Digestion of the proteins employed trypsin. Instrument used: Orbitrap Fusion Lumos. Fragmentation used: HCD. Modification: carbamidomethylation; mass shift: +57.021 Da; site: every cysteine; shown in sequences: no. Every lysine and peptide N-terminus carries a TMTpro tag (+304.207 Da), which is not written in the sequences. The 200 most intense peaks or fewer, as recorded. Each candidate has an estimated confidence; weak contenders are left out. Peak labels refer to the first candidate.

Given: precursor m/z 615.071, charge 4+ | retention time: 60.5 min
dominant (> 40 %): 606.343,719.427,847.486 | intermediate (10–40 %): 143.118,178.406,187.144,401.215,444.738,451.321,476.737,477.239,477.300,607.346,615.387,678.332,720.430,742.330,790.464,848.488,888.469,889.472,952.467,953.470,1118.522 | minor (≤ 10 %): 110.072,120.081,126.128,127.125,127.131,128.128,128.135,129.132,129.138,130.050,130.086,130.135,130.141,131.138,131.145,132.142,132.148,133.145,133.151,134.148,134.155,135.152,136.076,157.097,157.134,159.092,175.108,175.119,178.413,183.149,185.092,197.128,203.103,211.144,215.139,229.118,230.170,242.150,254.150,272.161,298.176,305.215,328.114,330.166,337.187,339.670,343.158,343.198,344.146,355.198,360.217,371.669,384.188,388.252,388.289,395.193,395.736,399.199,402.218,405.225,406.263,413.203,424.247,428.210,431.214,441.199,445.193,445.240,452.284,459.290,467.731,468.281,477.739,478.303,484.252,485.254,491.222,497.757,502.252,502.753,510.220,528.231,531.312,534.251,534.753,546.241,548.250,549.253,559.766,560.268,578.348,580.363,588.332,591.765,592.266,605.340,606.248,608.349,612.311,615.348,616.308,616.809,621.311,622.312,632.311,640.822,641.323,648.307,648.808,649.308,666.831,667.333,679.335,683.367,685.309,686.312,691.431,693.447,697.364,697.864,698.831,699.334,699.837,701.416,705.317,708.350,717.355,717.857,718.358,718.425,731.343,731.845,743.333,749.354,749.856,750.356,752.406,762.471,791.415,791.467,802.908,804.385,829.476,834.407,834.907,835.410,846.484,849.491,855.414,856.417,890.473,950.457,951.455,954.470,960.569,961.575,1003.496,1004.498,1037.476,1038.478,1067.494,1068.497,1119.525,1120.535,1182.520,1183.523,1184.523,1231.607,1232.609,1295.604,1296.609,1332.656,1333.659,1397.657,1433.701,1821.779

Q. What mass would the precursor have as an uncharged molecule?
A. Neutral mass: 2456.255 Da; formula: (m/z − 1.00728) × 4.

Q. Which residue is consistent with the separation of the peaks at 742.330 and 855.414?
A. The step is 113.084; leucine or isoleucine (L/I) has residue mass 113.084 and matches it.

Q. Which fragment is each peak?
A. 175.12 is y1, 401.22 is y3, 548.25 is y4, 685.31 is y5, 343.16 is y5^2, 742.33 is y6, 371.67 is y6^2, 855.41 is y7, 428.21 is y7^2, 952.47 is y8, 476.74 is y8^2, 1067.49 is y9, 534.25 is y9^2, 1182.52 is y10, 591.77 is y10^2, 1295.60 is y11, 648.31 is y11^2, 698.83 is y12^2, 749.35 is y13^2, 834.41 is y15^2, 406.26 is b1, 477.30 is b2, 606.34 is b3, 719.43 is b4, 790.46 is b5, 847.49 is b6, 960.57 is b7, 384.19 is y3-NH3, 484.25 is y4-CH4SO, 621.31 is y5-CH4SO, 678.33 is y6-CH4SO, 339.67 is y6-CH4SO^2, 791.42 is y7-CH4SO, 888.47 is y8-CH4SO, 444.74 is y8-CH4SO^2, 467.73 is y8-H2O^2, 1003.50 is y9-CH4SO, 502.25 is y9-CH4SO^2, 1118.52 is y10-CH4SO, 559.77 is y10-CH4SO^2, 1231.61 is y11-CH4SO, 616.31 is y11-CH4SO^2, 1332.66 is y12-CH4SO, 666.83 is y12-CH4SO^2, 1433.70 is y13-CH4SO, 717.36 is y13-CH4SO^2, 459.29 is b2-H2O, 588.33 is b3-H2O, 701.42 is b4-H2O, 829.48 is b6-H2O, 578.35 is a3, 691.43 is a4, 762.47 is a5, 175.11 is int(TT-CO), 183.15 is int(PL-CO), 185.09 is int(TT-H2O), 187.14 is int(IT-CO), 197.13 is int(IT-H2O), 203.10 is int(TT), 211.14 is int(PL), 215.14 is int(IT), 229.12 is int(LD), 242.15 is int(LAG), 254.15 is int(GIT-H2O), 272.16 is int(GIT), 328.11 is int(DDP), 330.17 is int(TLD), 343.20 is int(AGIT), 344.15 is int(LDD), 405.23 is int(PLGH), 431.21 is int(TTLD), 441.20 is int(LDDP), 445.19 is int(TLDD), 649.31 is int(PLGHM[Oxidation]P), 110.07 is H immonium, 305.22 is intact tag, 126.13 is reporter ion, 127.13 is reporter ion, 127.13 is reporter ion, 128.13 is reporter ion, 128.14 is reporter ion, 129.13 is reporter ion, 129.14 is reporter ion, 130.14 is reporter ion, 130.14 is reporter ion, 131.14 is reporter ion, 131.15 is reporter ion, 132.14 is reporter ion, 132.15 is reporter ion, 133.15 is reporter ion, 133.15 is reporter ion, 134.15 is reporter ion, 134.16 is reporter ion, 135.15 is reporter ion, 402.22 is y3 isotope, 445.24 is y8-CH4SO^2 isotope, 477.24 is y8^2 isotope, 477.74 is y8^2 2nd isotope, 478.30 is b2 isotope, 485.25 is y4-CH4SO isotope, 502.75 is y9-CH4SO^2 isotope, 534.75 is y9^2 isotope, 549.25 is y4 isotope, 560.27 is y10-CH4SO^2 isotope, 592.27 is y10^2 isotope, 607.35 is b3 isotope, 608.35 is b3 2nd isotope, 616.81 is y11-CH4SO^2 isotope, 622.31 is y5-CH4SO isotope, 648.81 is y11^2 isotope, 667.33 is y12-CH4SO^2 isotope, 679.34 is y6-CH4SO isotope, 686.31 is y5 isotope, 699.33 is y12^2 isotope, 699.84 is y12^2 2nd isotope, 717.86 is y13-CH4SO^2 isotope, 718.36 is y13-CH4SO^2 2nd isotope, 720.43 is b4 isotope, 743.33 is y6 isotope, 749.86 is y13^2 isotope, 750.36 is y13^2 2nd isotope, 791.47 is b5 isotope, 834.91 is y15^2 isotope, 835.41 is y15^2 2nd isotope, 848.49 is b6 isotope, 849.49 is b6 2nd isotope, 856.42 is y7 isotope, 889.47 is y8-CH4SO isotope, 890.47 is y8-CH4SO 2nd isotope, 953.47 is y8 isotope, 954.47 is y8 2nd isotope, 961.58 is b7 isotope, 1004.50 is y9-CH4SO isotope, 1068.50 is y9 isotope, 1119.53 is y10-CH4SO isotope, 1120.54 is y10-CH4SO 2nd isotope, 1183.52 is y10 isotope, 1184.52 is y10 2nd isotope, 1232.61 is y11-CH4SO isotope, 1296.61 is y11 isotope, 1333.66 is y12-CH4SO isotope

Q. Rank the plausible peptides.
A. TAELAGITTLDDPLGHM[Oxidation]PER
Confidence in the match: 99%
Also possible: none

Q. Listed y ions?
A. y1, y3, y4, y5, y6, y7, y8, y9, y10, y11, y12, y13 and y15.

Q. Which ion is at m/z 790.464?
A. That peak, m/z 790.464, is b5: the first 5 residues (TAELA), charge 1+.

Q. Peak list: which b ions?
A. b1, b2, b3, b4, b5, b6 and b7.

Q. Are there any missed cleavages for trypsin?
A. None present.